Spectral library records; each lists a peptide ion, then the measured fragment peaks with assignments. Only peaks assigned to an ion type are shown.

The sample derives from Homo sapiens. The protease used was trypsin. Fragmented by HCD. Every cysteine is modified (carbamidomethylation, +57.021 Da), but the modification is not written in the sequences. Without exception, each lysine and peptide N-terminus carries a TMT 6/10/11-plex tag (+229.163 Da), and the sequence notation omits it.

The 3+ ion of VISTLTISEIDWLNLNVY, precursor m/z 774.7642
136.0759[451] = imm Y
159.0917[999] = imm W
182.0813[316] = y1
186.1240[362] = internal NV-CO
187.1446[233] = internal TL-CO
189.0874[130] = internal ST
197.1286[118] = internal TL-H2O
200.1398[153] = internal LN-CO
214.1191[200] = internal NV
215.1397[134] = internal TL
217.0824[332] = internal SE
228.1341[490] = internal LN
230.1704[582] = cleaved tag
274.1173[150] = internal DW-CO
301.2446[188] = a1
302.1138[387] = internal DW
329.2387[369] = b1
442.3250[133] = b2
511.3441[134] = b3-H2O
529.3551[216] = b3
612.3930[346] = b4-H2O
630.4029[792] = b4
725.4777[222] = b5-H2O
743.4869[847] = b5
826.5247[838] = b6-H2O
844.5359[780] = b6
939.6073[218] = b7-H2O
957.6224[121] = b7
1155.6832[104] = b9-H2O
1173.6871[146] = b9
1401.8008[118] = b11
How sure: confident

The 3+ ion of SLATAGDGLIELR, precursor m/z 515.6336
145.0972[121] = internal AT-CO
155.0818[63] = internal AT-H2O
158.0926[217] = y1-NH3
173.0559[118] = internal GD
173.0920[83] = internal AT
175.1191[607] = y1
215.1395[102] = internal IE-CO
230.0774[102] = internal GDG
230.1703[211] = cleaved tag
243.1343[142] = internal IE
244.0929[83] = internal AGD
271.1768[188] = y2-NH3
286.1402[60] = internal DGL
288.2032[796] = y2
317.2025[287] = b1
399.2349[65] = y3-H2O
400.2200[57] = y3-NH3
402.2917[184] = a2
417.2459[481] = y3
430.2865[757] = b2
473.3307[131] = a3
501.3237[999] = b3
530.3300[912] = y4
574.3774[151] = a4
584.3593[747] = b4-H2O
602.3717[812] = b4
643.4143[166] = y5
655.3973[67] = b5-H2O
673.4081[165] = b5
700.4357[631] = y6
730.4316[128] = b6
815.4627[176] = y7
845.4568[213] = b7
854.4744[90] = y8-H2O
872.4844[380] = y8
902.4786[382] = b8
943.5195[96] = y9
How sure: confident

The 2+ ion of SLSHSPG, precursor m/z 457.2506
110.0713[919] = imm H
157.0972[96] = internal SP-CO
173.0921[999] = y2
185.0921[96] = internal SP
197.1034[40] = internal SH-CO
207.0880[10] = internal SH-H2O
225.0985[56] = internal SH
230.1702[85] = cleaved tag
242.1138[12] = y3-H2O
260.1242[104] = y3
289.2072[30] = a1
317.2024[179] = b1
318.6871[54] = b4-H2O++
327.6924[141] = b4++
362.2025[50] = b5-H2O++
371.2085[123] = b5++
379.1729[53] = y4-H2O
402.2916[91] = a2
412.2755[20] = b2-H2O
419.7347[21] = b6++
430.2865[286] = b2
448.2456[161] = p-H2O++
489.3239[137] = a3
499.3080[210] = b3-H2O
517.3185[979] = b3
626.3827[196] = a4
636.3663[56] = b4-H2O
654.3777[172] = b4
713.4139[109] = a5
723.3996[29] = b5-H2O
741.4133[63] = b5
How sure: confident